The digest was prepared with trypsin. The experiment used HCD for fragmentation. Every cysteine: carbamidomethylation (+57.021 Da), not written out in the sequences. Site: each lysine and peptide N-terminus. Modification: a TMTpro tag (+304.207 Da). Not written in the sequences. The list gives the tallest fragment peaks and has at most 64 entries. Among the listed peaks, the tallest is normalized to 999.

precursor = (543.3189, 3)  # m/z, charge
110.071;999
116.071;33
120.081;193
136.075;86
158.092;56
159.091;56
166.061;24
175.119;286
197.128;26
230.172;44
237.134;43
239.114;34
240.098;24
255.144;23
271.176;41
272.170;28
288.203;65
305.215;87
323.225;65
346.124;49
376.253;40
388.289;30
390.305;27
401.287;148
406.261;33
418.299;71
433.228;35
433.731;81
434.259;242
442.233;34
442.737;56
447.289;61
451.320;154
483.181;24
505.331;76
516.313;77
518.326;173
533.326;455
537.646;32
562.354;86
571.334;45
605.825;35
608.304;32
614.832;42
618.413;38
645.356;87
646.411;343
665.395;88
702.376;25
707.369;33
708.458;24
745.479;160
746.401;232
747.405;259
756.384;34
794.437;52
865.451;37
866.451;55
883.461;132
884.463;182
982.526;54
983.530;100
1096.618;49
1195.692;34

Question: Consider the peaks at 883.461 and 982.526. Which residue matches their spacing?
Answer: The residue mass of valine (V) is 99.068, which matches the gap of 99.065.

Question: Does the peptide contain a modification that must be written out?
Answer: None to report.

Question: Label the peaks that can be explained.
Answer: [(175.119, "y1"), (288.203, "y2"), (401.287, "y3"), (516.313, "y4"), (645.356, "y5"), (746.401, "y6"), (883.461, "y7"), (442.233, "y7++"), (982.526, "y8"), (434.259, "b1"), (533.326, "b2"), (646.411, "b3"), (745.479, "b4"), (158.092, "y1-NH3"), (271.176, "y2-NH3"), (865.451, "y7-H2O"), (433.228, "y7-H2O++"), (406.261, "a1"), (505.331, "a2"), (618.413, "a3"), (537.646, "p-NH3+++"), (237.134, "int VH"), (239.114, "int HT"), (346.124, "int TED"), (483.181, "int HTED"), (110.071, "imm H"), (305.215, "intact tag")]

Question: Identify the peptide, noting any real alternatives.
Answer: EVIVHTEDIIR (secure, 99%)